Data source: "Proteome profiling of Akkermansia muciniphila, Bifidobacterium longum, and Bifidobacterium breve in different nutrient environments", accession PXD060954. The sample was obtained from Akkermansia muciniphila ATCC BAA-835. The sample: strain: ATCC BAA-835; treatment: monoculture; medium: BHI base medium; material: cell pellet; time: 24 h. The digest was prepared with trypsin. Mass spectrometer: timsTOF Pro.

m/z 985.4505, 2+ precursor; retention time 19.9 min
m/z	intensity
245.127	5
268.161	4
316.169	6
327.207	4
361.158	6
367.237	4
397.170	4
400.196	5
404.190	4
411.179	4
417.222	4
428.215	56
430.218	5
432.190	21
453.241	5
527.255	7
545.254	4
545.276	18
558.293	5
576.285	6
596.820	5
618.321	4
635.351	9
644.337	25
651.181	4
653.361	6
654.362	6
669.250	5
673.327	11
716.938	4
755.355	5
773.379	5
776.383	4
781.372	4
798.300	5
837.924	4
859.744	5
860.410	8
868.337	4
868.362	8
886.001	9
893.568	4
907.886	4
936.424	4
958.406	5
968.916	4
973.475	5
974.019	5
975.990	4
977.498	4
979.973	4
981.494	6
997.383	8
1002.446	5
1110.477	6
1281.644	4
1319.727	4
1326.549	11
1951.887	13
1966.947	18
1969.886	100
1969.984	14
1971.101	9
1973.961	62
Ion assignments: 669.250 [y5+], 868.362 [y7+], 997.383 [y8+], 1110.477 [y9+], 1326.549 [y11+], 361.158 [b3+], 432.190 [b4+], 545.276 [b5+], 644.337 [b6+], 773.379 [b7+], 860.410 [b8+], 527.255 [b5-H2O+], 1969.886 [precursor+], 316.169 [MAL internal]
What it could be:
- TQMALVESIEAQMDEM[Oxidation]K (prob. 0.50)
- TQMALVESIEAQM[Oxidation]DEMK (prob. 0.45)
From protein: Aminoglycoside phosphotransferase domain-containing protein (Amuc_0030, B2UL88) | Residues: 342-358 | Species: Akkermansia muciniphila | Observed mass: 1968.886 Da